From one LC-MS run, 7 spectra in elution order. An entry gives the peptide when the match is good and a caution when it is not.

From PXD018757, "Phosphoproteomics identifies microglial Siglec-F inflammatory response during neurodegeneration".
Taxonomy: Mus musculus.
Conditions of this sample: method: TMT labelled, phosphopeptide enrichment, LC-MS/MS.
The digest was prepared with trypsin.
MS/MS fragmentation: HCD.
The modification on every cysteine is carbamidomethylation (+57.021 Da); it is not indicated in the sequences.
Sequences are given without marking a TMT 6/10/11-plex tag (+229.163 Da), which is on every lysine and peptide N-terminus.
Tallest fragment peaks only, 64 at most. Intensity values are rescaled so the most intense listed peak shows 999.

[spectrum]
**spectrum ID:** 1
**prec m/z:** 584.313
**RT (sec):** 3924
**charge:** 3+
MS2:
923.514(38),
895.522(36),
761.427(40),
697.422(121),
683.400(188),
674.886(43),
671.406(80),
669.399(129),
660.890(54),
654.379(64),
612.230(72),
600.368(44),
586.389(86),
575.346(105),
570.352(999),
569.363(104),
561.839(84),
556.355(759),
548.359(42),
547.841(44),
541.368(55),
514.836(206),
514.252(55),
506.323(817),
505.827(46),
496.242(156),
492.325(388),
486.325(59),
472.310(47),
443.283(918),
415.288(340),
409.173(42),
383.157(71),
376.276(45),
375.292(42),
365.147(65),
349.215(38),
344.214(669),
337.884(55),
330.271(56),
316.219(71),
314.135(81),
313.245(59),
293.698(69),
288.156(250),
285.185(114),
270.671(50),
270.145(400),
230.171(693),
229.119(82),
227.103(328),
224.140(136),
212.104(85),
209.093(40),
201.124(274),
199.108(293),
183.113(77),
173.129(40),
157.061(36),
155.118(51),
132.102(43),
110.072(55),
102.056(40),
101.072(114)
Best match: NVPNKQPESS[Phospho]L (medium, 80%); NVPNKQPES[Phospho]SL (very low, 20%)
Positional isomers that this scan does not fully resolve.
Precursor neutral mass: 1749.917 Da
Interpreted peaks for the leading candidate:
y1+	132.102
y5+	612.230
b1+	344.214
b2+	443.283
b4+	654.379
b5++	506.323
b6++	570.352
b8++	683.400
y2-H3PO4+	201.124
y3-H3PO4+	288.156
y5-H3PO4+	514.252
b6-NH3++	561.839
b8-NH3++	674.886
b10-H3PO4++	761.427
a1+	316.219
a2+	415.288
internal PE-CO	199.108
internal PE-H2O	209.093
internal PN	212.104
internal PE	227.103
internal PES	314.135
internal NK	472.310
internal KQ	486.325
internal PNK	569.363
internal NKQ	600.368
internal PNKQ	697.422
internal PNKQPE	923.514
imm Q	101.072
imm E	102.056
tag ion	230.171

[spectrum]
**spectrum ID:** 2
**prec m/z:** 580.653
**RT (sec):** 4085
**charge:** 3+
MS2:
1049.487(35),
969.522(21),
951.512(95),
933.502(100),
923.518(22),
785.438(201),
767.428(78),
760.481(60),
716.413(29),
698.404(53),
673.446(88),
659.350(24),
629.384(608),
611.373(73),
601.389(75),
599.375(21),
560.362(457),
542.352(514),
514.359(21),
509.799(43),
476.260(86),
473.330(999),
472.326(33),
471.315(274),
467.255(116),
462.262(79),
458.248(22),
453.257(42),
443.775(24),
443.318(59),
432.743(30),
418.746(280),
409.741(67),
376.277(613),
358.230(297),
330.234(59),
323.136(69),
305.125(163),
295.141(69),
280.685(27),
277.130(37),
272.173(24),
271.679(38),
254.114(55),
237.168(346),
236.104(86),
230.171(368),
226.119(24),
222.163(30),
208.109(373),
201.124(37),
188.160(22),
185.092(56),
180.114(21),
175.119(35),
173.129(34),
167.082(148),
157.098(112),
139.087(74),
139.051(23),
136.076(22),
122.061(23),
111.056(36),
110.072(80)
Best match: QIASSS[Phospho]PSLSPK (fairly high, 95%)
Mods: phosphorylation on S6
Elemental formula: C67[13C]8H129N16[15N]2O26P
Precursor neutral mass: 1738.937 Da
Order taken from the database: S6-P7
Interpreted peaks:
y1+	376.277
y2+	473.330
y2++	237.168
y3+	560.362
y3++	280.685
y4+	673.446
y5+	760.481
b1+	358.230
b2+	471.315
b3+	542.352
b4+	629.384
b5+	716.413
y3-H2O++	271.679
y3-NH3++	272.173
b4-H2O+	611.373
b5-H2O+	698.404
b6-H3PO4+	785.438
b8-H3PO4+	969.522
b8-H2O+	1049.487
a1+	330.234
a2+	443.318
a3+	514.359
a4+	601.389
internal PS-CO	157.098
internal PS-H2O	167.082
internal SL-CO	173.129
internal PS	185.092
internal SL	201.124
tag ion	230.171

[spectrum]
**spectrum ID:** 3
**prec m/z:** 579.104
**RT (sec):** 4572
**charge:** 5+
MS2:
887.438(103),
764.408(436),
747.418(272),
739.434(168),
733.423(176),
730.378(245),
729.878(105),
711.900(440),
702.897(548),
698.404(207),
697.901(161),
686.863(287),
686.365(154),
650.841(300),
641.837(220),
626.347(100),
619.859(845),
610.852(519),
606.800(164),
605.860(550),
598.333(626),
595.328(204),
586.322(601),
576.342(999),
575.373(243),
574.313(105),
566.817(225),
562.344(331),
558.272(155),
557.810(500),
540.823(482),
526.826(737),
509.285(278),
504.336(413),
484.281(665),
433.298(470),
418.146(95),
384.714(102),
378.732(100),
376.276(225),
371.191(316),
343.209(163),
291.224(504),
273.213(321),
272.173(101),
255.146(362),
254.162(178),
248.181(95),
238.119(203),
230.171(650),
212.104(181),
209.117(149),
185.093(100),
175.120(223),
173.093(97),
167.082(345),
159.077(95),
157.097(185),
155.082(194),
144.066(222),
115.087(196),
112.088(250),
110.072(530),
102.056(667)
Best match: AADRLPNLASPSAEGPPRPS[Phospho]PGTAPR (high, 99%)
Mods: phosphorylation on S20
Elemental formula: C118[13C]4H201N37[15N]O41P
Precursor neutral mass: 2890.484 Da
Order taken from the database: A1-L5, P6-N7, P11-S12, E14-G15, P17-S20, P21-T23
Interpreted peaks:
y1+	175.120
y2+	272.173
y3+	343.209
y6+	598.333
y10++	558.272
y11++	606.800
b5++	378.732
b7++	484.281
b8++	540.823
b9++	576.342
b10++	619.859
b12++	711.900
b13++	747.418
y2-H2O+	254.162
y2-NH3+	255.146
y8-H3PO4+	764.408
y10-H3PO4++	509.285
y11-H3PO4++	557.810
y12-H3PO4++	586.322
y13-H3PO4++	650.841
y14-H3PO4++	686.365
y15-H3PO4++	729.878
b4-NH3+	626.347
b5-NH3+	739.434
b10-H2O++	610.852
b12-H2O++	702.897
a1+	273.213
internal GP	155.082
internal SP-CO	157.097
internal AS	159.077
internal SP-H2O	167.082
internal TA	173.093
internal SP	185.093
internal PN	212.104
imm E	102.056
imm R-NH3	112.088
tag ion	230.171

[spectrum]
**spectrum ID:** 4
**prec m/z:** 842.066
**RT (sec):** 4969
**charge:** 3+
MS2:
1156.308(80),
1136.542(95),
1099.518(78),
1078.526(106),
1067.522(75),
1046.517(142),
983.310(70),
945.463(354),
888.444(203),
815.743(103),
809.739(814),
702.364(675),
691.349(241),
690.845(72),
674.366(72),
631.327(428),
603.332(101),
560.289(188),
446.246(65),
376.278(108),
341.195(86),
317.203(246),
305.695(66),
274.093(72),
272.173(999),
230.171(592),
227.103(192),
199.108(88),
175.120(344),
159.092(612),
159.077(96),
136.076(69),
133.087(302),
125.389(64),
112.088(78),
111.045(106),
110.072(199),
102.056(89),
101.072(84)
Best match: SEGGAAWGTPEASQEELRS[Phospho]PR (high, 98%)
Mods: phosphorylation on S19
Elemental formula: C100[13C]4H164N30[15N]O40P
Precursor neutral mass: 2523.176 Da
Order taken from the database: P10-S19
Interpreted peaks:
y1+	175.120
y2+	272.173
b1+	317.203
b2+	446.246
b4+	560.289
b5+	631.327
b6+	702.364
b7+	888.444
b8+	945.463
b9+	1046.517
y3-H3PO4+	341.195
y5-H3PO4++	305.695
y12-H3PO4++	690.845
a5+	603.332
a6+	674.366
internal GT	159.077
internal TP	199.108
internal PE	227.103
imm Q	101.072
imm E	102.056
imm R-NH3	112.088
imm W	159.092
tag ion	230.171

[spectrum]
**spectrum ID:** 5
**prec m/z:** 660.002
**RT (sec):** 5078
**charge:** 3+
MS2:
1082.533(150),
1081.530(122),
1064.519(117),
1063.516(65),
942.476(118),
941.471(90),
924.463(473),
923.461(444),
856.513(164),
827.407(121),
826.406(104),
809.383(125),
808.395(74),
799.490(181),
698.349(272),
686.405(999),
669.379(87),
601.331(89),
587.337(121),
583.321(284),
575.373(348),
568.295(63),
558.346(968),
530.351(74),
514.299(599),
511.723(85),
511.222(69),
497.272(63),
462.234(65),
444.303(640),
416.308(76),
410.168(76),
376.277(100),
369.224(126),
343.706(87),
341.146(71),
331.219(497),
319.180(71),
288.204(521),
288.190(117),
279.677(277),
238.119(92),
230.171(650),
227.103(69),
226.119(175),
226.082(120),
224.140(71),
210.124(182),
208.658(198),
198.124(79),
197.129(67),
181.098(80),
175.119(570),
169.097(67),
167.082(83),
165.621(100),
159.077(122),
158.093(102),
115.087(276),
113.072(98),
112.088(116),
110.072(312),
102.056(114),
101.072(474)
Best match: TLNQLGTPQDS[Phospho]PELR (high, 99%)
Mods: phosphorylation on S11
Elemental formula: C78[13C]4H138N22[15N]O31P
Precursor neutral mass: 1976.984 Da
Order taken from the database: P8-S11, P12-E13
Interpreted peaks:
y1+	175.119
y2+	288.204
y4+	514.299
y8++	511.222
b1+	331.219
b2+	444.303
b3+	558.346
b4+	686.405
b5+	799.490
b6+	856.513
y1-NH3+	158.093
y4-NH3+	497.272
y5-H3PO4+	583.321
y6-H3PO4+	698.349
y7-H3PO4+	826.406
y8-H3PO4+	923.461
y8-H3PO4++	462.234
y10-H3PO4+	1081.530
b4-NH3+	669.379
a2+	416.308
a3+	530.351
internal GT	159.077
internal PQ-CO	198.124
internal PQ	226.119
internal PE	227.103
internal PQD	341.146
imm Q	101.072
imm E	102.056
imm R-NH3	112.088
tag ion	230.171
y8++ M+1	511.723
y8-H3PO4+ M+1	924.463
y10-H3PO4+ M+1	1082.533

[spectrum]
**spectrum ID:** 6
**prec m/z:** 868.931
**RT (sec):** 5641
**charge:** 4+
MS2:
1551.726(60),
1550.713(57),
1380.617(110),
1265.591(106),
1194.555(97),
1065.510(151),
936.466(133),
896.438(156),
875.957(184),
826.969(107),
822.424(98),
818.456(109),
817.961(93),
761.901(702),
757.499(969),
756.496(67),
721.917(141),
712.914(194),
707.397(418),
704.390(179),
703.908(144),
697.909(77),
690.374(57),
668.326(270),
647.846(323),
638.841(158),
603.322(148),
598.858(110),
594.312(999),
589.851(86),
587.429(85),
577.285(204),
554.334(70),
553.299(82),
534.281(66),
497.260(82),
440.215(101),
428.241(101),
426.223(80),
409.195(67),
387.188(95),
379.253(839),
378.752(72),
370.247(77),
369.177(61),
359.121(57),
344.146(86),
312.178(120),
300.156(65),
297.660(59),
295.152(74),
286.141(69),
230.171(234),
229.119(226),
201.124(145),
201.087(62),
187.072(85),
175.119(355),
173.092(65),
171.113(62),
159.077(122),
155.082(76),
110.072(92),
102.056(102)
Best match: KST[Phospho]PPSSAIDIDATGLDAEENDIPANHR (medium, 75%); KS[Phospho]TPPSSAIDIDATGLDAEENDIPANHR (very low, 20%)
Positional isomers that this scan does not fully resolve.
Precursor neutral mass: 3471.695 Da
Interpreted peaks for the leading candidate:
y1+	175.119
y2+	312.178
y3+	426.223
y4+	497.260
y5+	594.312
y5++	297.660
y6+	707.397
y7+	822.424
y8+	936.466
y9+	1065.510
y10+	1194.555
y11+	1265.591
y12+	1380.617
y14+	1550.713
b1+	587.429
b3++	428.241
b8++	647.846
b9++	704.390
b10++	761.901
b12++	875.957
y2-NH3+	295.152
y3-NH3+	409.195
y5-NH3+	577.285
y6-NH3+	690.374
b3-H3PO4+	757.499
b3-H3PO4++	379.253
b7-H2O++	603.322
b8-H3PO4++	598.858
b8-H2O++	638.841
b10-H3PO4++	712.914
b12-H3PO4++	826.969
internal AT-H2O	155.082
internal SA	159.077
internal GL	171.113
internal AT	173.092
internal DA	187.072
internal AE	201.087
internal ID-CO	201.124
internal ID	229.119
internal GLD	286.141
internal AID	300.156
internal DID	344.146
internal END	359.121
internal PPSS	369.177
internal SAID	387.188
internal NDIP	440.215
internal PPSSAI	553.299
imm E	102.056
imm H	110.072
tag ion	230.171
y14+ M+1	1551.726

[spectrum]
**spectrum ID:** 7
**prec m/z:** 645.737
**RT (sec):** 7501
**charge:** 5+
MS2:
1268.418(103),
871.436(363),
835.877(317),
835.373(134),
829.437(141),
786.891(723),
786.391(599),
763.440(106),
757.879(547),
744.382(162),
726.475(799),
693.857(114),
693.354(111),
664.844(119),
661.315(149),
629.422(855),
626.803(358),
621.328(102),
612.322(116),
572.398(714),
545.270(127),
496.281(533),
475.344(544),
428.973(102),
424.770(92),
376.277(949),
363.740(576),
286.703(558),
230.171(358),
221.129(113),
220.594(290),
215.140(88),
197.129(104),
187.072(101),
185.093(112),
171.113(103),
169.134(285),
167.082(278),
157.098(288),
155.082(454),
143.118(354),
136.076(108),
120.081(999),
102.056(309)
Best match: GPRPGS[Phospho]LDYSSGEGLGLTFGGPSPGPVK (high, 99%)
Mods: phosphorylation on S6
Elemental formula: C135[13C]8H225N34[15N]2O46P
Precursor neutral mass: 3223.649 Da
Order taken from the database: G1-D8, S10-G14, L15-S23
Interpreted peaks:
y1+	376.277
y2+	475.344
y3+	572.398
y3++	286.703
y4+	629.422
y5+	726.475
y5++	363.740
b8++	545.270
b9++	626.803
b14++	835.373
b6-H3PO4+	763.440
b8-H3PO4++	496.281
b10-H3PO4++	621.328
b10-H2O++	661.315
b11-H3PO4++	664.844
b12-H3PO4++	693.354
b13-H3PO4++	757.879
b14-H3PO4++	786.391
b16-H3PO4++	871.436
internal GL-CO	143.118
internal PG	155.082
internal PS-CO	157.098
internal PS-H2O	167.082
internal PV-CO	169.134
internal GL	171.113
internal PS	185.093
internal GE	187.072
internal PV	197.129
internal LT	215.140
imm E	102.056
imm F	120.081
imm Y	136.076
tag ion	230.171
b12-H3PO4++ M+1	693.857
b14-H3PO4++ M+1	786.891